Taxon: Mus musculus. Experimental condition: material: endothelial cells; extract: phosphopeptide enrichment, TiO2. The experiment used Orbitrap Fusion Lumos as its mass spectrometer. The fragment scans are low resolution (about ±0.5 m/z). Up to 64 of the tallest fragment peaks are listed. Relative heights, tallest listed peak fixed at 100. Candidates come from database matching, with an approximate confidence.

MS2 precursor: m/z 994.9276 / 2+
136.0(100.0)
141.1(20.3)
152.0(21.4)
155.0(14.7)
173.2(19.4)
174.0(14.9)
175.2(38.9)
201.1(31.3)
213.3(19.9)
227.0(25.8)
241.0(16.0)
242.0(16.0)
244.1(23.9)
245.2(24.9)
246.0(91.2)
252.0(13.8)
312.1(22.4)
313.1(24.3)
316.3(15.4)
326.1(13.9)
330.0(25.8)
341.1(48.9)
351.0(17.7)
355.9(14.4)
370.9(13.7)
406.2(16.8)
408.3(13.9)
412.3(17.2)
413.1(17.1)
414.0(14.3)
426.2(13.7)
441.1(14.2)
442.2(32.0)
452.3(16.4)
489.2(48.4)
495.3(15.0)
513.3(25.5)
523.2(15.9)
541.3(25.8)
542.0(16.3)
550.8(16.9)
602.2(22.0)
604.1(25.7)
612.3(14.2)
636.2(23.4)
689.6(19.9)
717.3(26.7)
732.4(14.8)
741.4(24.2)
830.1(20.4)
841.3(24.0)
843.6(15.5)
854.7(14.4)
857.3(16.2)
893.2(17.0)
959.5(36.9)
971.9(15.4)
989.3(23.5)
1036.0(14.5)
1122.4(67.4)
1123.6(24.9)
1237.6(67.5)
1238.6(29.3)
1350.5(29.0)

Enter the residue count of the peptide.
It has 17 residues.

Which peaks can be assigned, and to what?
ion	m/z
immonium Y	136.0
a(2)	173.2
y(1)	175.2
b(2)	201.1
y(2)	246.0
b(3)	316.3
b(5)-98	442.2
y(4)	489.2
b(6)-98	541.3
y(5)	604.1
y(6)	717.3
y(8)	959.5
y(9)	1122.4
y(9) isotope	1123.6
y(10)	1237.6
y(10) isotope	1238.6
y(11)	1350.5

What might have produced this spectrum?
AEDGS[+79.9663]VIDYELIDQDAR (prob. 99%)